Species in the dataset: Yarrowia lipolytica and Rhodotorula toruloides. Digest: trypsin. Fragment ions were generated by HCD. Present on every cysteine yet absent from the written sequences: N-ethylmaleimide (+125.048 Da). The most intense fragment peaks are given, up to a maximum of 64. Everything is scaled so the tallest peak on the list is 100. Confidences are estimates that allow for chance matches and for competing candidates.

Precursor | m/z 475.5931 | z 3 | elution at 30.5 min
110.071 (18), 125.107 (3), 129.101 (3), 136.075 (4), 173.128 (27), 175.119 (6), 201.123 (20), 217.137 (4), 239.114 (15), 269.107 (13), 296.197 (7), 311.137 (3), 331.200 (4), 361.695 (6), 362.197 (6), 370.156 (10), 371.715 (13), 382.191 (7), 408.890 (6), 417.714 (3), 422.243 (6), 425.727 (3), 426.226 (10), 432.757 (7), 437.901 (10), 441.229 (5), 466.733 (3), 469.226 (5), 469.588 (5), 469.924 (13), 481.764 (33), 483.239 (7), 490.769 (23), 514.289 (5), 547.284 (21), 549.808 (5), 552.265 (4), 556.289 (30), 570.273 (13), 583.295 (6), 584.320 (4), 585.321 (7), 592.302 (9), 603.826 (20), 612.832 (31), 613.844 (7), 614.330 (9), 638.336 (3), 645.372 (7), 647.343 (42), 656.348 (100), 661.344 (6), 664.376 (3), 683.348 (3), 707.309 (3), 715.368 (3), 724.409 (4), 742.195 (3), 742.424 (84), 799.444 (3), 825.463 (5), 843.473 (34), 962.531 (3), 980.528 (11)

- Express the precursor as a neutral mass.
  1423.757 Da; that is (m/z − 1.00728) times 3.

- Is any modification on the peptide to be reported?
  Negative.

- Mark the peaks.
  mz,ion
110.071,imm. H
129.101,y1-H2O
173.128,a2
201.123,b2
239.114,internal HT
269.107,internal MH
296.197,b3-H2O
331.200,y3
370.156,internal MHT
371.715,y7++
382.191,internal IMH
408.890,y11+++
422.243,y8++
437.901,y12+++
469.226,internal SIMH
469.588,p-H2O+++
469.924,p-NH3+++
481.764,y9-H2O++
483.239,internal IMHT
490.769,y9++
547.284,y10-H2O++
556.289,y10++
603.826,y11-H2O++
612.832,y11++
645.372,y6
647.343,y12-H2O++
656.348,y12++
724.409,y7-H2O
742.424,y7
825.463,y8-H2O
843.473,y8
980.528,y9

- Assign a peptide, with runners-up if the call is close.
  LSIMHTPSARPSK
Posterior probability: 99%